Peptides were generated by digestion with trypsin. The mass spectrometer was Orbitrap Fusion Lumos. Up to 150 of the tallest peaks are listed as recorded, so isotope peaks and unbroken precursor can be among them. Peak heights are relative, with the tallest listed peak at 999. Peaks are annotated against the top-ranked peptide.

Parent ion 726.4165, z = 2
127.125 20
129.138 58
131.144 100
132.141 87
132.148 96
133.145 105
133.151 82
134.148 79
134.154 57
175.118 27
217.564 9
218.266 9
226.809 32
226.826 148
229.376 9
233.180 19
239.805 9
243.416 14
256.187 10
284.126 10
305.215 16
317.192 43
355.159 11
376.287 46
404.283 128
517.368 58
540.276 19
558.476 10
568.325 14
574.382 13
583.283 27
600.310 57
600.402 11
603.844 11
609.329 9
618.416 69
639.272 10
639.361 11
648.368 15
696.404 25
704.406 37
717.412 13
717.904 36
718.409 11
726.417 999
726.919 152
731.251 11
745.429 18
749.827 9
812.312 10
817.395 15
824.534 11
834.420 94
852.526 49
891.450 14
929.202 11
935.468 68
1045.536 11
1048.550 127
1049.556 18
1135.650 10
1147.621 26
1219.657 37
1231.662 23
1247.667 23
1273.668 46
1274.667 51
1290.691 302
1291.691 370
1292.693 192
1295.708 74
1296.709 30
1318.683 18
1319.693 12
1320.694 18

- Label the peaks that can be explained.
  {"175.118": "y1 +R", "317.192": "y3 +AA", "600.310": "y6 +PGE", "834.420": "y8 +PH", "935.468": "y9 +T", "1048.550": "y10 +I", "404.283": "b1 +[TMTpro]-V", "517.368": "b2 +I", "618.416": "b3 +T", "852.526": "b5 +PH", "1135.650": "b8 +PGE", "568.325": "b8 2+", "603.844": "b9 2+ +A", "639.361": "b10 2+ +A", "583.283": "y6-NH3", "817.395": "y8-NH3", "600.402": "b3-H2O", "376.287": "a1", "824.534": "a5", "717.412": "precursor-H2O 2+", "717.904": "precursor-NH3 2+", "726.417": "precursor 2+", "284.126": "internal PGE", "355.159": "internal PGEA", "305.215": "tag ion", "127.125": "tag reporter", "129.138": "tag reporter", "131.144": "tag reporter", "132.141": "tag reporter", "132.148": "tag reporter", "133.145": "tag reporter", "133.151": "tag reporter", "134.148": "tag reporter", "134.154": "tag reporter", "718.409": "precursor-NH3 2+ M+1", "726.919": "precursor 2+ M+1", "1049.556": "y10 M+1"}

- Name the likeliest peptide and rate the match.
  [TMTpro]-VITPHPGEAAR (99%)

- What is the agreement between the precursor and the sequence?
  The calculated m/z is 726.4181, so the error is -2.2 ppm.